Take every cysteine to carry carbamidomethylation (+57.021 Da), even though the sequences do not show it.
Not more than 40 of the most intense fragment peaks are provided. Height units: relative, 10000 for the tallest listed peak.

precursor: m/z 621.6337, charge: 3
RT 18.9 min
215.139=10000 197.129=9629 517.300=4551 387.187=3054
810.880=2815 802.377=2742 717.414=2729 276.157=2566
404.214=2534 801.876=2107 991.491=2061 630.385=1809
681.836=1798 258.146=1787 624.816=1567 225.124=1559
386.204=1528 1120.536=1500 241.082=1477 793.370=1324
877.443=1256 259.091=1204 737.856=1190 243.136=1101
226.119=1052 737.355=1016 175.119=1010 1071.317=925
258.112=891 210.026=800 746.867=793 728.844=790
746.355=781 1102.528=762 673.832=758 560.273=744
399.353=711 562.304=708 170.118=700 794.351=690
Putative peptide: EIEENKENCSIIQEK (very high, 99%)
Error: +3.5 ppm
Share of listed intensity explained: 72%
Bond coverage: 12 of 14
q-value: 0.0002
Order not fixed by the main ion series: E1-I2, E14-K15
Fragment matches:
mz,ion
215.139,a2
517.300,y4
387.187,y3-NH3
810.880,y13²⁺
802.377,y13-NH3²⁺
717.414,y6
276.157,y2
404.214,y3
801.876,y13-H2O²⁺
991.491,y8
630.385,y5
681.836,y11²⁺
258.146,y2-H2O
624.816,y10²⁺
225.124,b2-H2O
386.204,y3-H2O
1120.536,y9
241.082,internal EE-H2O
877.443,y7
259.091,internal EE
737.856,y12-NH3²⁺
243.136,b2
737.355,y12-H2O²⁺
746.355,y12²⁺
1102.528,y9-H2O

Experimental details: Sample details: organism: Plasmodium falciparum; strain: NF54; extract: streptavidin pull-down of biotinylated proteins; method: nanoLC-MS/MS Orbitrap Exploris 480 DDA positive mode. Digestion protease: trypsin. The method of fragmentation was HCD.